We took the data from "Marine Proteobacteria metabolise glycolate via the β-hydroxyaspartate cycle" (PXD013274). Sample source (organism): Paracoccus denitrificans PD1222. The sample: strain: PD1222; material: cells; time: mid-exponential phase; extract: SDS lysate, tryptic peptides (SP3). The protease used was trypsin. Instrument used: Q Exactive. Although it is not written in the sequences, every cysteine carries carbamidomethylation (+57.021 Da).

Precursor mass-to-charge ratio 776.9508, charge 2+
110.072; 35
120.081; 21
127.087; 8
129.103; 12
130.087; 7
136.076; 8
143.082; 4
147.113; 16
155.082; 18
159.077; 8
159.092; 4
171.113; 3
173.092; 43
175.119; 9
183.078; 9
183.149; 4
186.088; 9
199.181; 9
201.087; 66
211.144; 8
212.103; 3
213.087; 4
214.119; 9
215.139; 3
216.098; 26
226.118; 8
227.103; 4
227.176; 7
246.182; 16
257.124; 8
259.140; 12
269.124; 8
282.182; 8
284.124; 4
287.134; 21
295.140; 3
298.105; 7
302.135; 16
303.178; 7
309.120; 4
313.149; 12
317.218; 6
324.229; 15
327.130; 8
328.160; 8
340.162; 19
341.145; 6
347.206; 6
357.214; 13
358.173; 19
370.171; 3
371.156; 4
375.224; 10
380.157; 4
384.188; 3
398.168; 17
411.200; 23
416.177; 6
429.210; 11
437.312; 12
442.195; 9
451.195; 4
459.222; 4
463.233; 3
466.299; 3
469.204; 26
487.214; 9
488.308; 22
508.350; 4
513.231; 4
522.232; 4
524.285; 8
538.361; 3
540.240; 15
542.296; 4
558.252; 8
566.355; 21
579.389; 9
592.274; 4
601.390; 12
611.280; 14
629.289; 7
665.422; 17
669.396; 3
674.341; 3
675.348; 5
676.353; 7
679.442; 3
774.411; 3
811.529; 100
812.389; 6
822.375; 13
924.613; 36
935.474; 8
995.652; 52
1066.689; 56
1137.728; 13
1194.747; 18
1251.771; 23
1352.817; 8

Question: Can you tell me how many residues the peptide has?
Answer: It contains 16 residues.

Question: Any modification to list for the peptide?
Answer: None to report.

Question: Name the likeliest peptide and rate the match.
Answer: AETGGAAALPLLLEVK (confidence 0.99)

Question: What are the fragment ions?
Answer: 129.103 -> y1-H2O, 130.087 -> y1-NH3, 143.082 -> int AA, 147.113 -> y1, 159.077 -> int TG, 173.092 -> a2, 183.078 -> b2-H2O, 183.149 -> int LP-CO, 186.088 -> int GGA, 199.181 -> int LL-CO, 201.087 -> b2, 211.144 -> int LP, 214.119 -> int AAA, 216.098 -> int TGG, 227.176 -> int LL, 246.182 -> y2, 257.124 -> int GGAA, 282.182 -> int ALP, 284.124 -> b3-H2O, 287.134 -> int TGGA, 302.135 -> b3, 324.229 -> int LPL, 341.145 -> b4-H2O, 357.214 -> y3-H2O, 375.224 -> y3, 398.168 -> b5-H2O, 416.177 -> b5, 437.312 -> int LPLL, 459.222 -> a6, 469.204 -> b6-H2O, 487.214 -> b6, 488.308 -> y4, 540.240 -> b7-H2O, 558.252 -> b7, 566.355 -> int PLLLE, 601.390 -> y5, 611.280 -> b8-H2O, 629.289 -> b8, 665.422 -> int PLLLEV, 811.529 -> y7, 924.613 -> y8, 995.652 -> y9, 1066.689 -> y10, 1137.728 -> y11, 1194.747 -> y12, 1251.771 -> y13, 1352.817 -> y14

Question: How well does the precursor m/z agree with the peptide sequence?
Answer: Calc. m/z 776.9509, error -0.1 ppm.